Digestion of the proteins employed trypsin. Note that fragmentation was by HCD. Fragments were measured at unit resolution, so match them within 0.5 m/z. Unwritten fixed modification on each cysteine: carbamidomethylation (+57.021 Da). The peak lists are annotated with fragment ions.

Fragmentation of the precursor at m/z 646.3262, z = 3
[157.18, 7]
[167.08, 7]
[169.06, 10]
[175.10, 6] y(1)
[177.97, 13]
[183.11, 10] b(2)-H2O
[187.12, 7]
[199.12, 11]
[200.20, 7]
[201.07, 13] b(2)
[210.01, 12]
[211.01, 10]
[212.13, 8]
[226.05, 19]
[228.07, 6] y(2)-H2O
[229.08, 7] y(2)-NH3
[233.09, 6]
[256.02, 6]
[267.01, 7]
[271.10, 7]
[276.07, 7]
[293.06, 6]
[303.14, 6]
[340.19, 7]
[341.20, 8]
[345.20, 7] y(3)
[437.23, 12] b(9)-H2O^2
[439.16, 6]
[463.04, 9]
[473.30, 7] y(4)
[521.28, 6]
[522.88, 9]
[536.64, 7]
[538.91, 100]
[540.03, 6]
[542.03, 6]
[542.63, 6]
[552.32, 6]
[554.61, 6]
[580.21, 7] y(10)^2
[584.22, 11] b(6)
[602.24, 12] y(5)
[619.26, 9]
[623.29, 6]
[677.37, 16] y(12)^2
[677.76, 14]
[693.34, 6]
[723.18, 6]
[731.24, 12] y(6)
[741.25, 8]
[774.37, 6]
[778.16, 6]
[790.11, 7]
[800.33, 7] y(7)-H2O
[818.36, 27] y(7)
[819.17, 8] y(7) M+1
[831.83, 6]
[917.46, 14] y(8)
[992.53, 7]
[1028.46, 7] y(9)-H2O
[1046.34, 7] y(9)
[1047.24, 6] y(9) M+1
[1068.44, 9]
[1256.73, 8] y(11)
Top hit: AEQPASPPLEVSEEQVAR
Probability: 80%
Other possibilities: QSEPAAPPLEVSEEQVAR (15%)